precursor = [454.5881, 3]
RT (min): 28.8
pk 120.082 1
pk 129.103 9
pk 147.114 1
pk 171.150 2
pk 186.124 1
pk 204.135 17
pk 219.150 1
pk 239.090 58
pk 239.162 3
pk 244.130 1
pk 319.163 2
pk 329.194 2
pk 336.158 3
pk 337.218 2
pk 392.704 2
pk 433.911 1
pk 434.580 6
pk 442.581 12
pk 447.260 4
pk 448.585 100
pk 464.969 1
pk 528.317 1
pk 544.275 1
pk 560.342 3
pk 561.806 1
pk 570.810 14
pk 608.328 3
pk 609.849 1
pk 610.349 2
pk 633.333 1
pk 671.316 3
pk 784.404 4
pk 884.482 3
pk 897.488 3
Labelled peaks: 147.114: y1, 204.135: y2, 319.163: y3, 447.260: y4, 560.342: y5, 337.218: y6++, 528.317: y9++, 609.849: y10++, 608.328: b10++, 129.103: y1-H2O, 186.124: y2-H2O, 671.316: b5-H2O, 784.404: b6-H2O, 392.704: b6-H2O++, 897.488: b7-H2O, 570.810: b9-H2O++, 448.585: precursor-H2O+++, 244.130: internal KD, 610.349: y10++ M+1
Peptide call: [Acetyl]-TYRPELIKDGK - 99%
Modified residues: acetylation on the N-terminus | Calculated monoisotopic mass: 1360.7351 Da | Mass error: +5.4 ppm | Matched intensity: 64% | Bond coverage: 8 of 10 | Precursor neutral mass: 1360.742 Da | Order not shown by the fragments: R3-E5

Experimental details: The biological material was derived from Homo sapiens. The sample was digested using trypsin. Peptide fragmentation: HCD.